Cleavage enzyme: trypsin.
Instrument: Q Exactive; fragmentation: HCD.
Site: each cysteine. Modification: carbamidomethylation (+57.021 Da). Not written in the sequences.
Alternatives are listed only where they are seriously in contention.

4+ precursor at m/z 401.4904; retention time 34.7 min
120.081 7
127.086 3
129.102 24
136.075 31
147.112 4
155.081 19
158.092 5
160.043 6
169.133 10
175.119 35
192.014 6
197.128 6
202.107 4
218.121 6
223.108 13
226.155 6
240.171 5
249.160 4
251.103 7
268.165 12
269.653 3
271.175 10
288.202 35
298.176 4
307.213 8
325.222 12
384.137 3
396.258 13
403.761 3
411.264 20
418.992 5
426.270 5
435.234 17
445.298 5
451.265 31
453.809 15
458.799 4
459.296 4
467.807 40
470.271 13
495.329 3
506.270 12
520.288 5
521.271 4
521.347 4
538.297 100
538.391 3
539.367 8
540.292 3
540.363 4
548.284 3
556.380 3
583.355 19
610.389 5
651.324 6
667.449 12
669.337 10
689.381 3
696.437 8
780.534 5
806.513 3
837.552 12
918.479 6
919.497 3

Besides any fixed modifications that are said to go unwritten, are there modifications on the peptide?
None to report.

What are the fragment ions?
mz,ion
175.119,y1 +R
288.202,y2 +L
451.265,y3 +Y
538.297,y4 +S
269.653,y4^2
669.337,y5 +M
226.155,b2 +KP
325.222,b3 +V
426.270,b4 +T
667.449,b6 +LK
411.264,b8^2 +PG
467.807,b9^2 +I
158.092,y1-17
271.175,y2-17
520.288,y4-18
521.271,y4-17
651.324,y5-18
918.479,y8-18
307.213,b3-18
521.347,b5-18
458.799,b9-18^2
459.296,b9-17^2
127.086,int. PG-28
155.081,int. PG
169.133,int. PV-28
197.128,int. PV
223.108,int. SY-28
251.103,int. SY
268.165,int. PGI
298.176,int. PVT
396.258,int. LKPG
136.075,Imm-Y

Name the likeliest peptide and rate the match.
KPVTLKPGIMSYLR, confident, 99%

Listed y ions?
y1, y2, y3, y4 and y5.

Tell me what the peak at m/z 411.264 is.
The peak at m/z 411.264 belongs to b8^2, i.e. the first 8 residues (KPVTLKPG), charge 2+.

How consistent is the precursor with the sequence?
The error is -0.1 ppm relative to the theoretical m/z of 401.4905.